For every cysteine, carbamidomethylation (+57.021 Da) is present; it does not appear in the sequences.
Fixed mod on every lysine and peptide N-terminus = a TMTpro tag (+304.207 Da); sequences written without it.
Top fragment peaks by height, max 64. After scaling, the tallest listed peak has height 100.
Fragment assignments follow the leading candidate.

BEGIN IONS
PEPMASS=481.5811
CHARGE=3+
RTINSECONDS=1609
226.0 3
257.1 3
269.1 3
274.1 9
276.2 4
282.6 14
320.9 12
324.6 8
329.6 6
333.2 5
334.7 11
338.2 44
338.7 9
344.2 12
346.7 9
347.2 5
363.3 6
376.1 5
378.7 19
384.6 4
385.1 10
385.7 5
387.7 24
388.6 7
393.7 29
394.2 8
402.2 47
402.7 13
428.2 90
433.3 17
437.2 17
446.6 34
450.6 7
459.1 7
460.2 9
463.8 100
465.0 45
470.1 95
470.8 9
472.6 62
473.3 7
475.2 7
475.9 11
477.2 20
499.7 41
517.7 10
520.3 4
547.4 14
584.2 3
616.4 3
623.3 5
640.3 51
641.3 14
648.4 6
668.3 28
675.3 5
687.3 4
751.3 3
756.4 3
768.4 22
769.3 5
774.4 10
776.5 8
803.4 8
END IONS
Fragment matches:
y2	276.2
y3	363.3
y4	477.2
y5	640.3
y5^2	320.9
y6	768.4
y6^2	384.6
b1	433.3
b2	547.4
b3	675.3
b4	803.4
b4^2	402.2
y4-17	460.2
y5-17	623.3
y6-17	751.3
prec-18^3	475.9
y5 isotope	641.3
y6 isotope	769.3
Proposed peptide: QNQQYNSTR
Certainty: high, 90%
Elemental formula: C53[13C]7H96N18[15N]2O21
Calculated monoisotopic mass: 1441.7234 Da
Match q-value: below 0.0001
Residues the ladder does not order: T8-R9

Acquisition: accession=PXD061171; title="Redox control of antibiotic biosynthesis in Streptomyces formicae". Species: Streptomyces formicae. Sample conditions: material: whole-cell biomass; medium: SFM agar; time: 5 days growth. The digest was prepared with trypsin. Setup: Orbitrap Eclipse, CID. Expect fragment mass errors of up to 0.5 m/z.